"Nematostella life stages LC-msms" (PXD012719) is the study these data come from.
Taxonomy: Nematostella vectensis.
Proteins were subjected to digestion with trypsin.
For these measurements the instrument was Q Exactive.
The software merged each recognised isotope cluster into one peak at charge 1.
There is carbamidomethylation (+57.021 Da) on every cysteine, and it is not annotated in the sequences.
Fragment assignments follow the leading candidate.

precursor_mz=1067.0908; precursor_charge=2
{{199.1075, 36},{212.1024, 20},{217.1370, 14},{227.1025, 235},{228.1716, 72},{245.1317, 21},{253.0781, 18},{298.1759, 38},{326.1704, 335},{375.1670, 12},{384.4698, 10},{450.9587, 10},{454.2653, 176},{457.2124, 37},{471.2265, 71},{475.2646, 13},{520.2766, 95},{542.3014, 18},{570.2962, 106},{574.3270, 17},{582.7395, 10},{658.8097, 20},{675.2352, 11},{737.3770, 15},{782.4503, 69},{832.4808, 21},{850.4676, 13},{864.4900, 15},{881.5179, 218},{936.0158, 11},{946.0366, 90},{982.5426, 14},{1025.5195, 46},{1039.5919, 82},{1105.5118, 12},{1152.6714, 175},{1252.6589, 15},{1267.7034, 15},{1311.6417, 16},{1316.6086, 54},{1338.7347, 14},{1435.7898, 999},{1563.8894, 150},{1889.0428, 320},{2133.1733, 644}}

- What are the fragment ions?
  475.2646 y4
574.3270 y5 +V
881.5179 y8 +PPI
1039.5919 y10 +GT
1152.6714 y11 +L
1267.7034 y12 +D
1338.7347 y13 +A
1435.7898 y14 +P
1563.8894 y15 +K
782.4503 y15^2+
1889.0428 y18 +PEV
245.1317 b2 +ML
471.2265 b4 +PE
570.2962 b5 +V
1252.6589 b12
864.4900 y8-17
936.0158 y18-18^2+
217.1370 a2
542.3014 a5
2133.1733 parent
199.1075 int. TP
227.1025 int. PE
228.1716 int. VK
326.1704 int. PEV
454.2653 int. PEVK

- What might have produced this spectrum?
  MLPEVKPADLGTPPIVVNSR (prob. 99%)

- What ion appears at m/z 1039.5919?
  That's y10 at m/z 1039.5919, in other words the last 10 residues (GTPPIVVNSR), charge 1+.

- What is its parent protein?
  Tudor domain-containing protein (NEMVEDRAFT_v1g248415, A7T0X8), residues 161 to 180.

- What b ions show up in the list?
  b2, b4, b5 and b12.

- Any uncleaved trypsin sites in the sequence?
  No missed cleavages.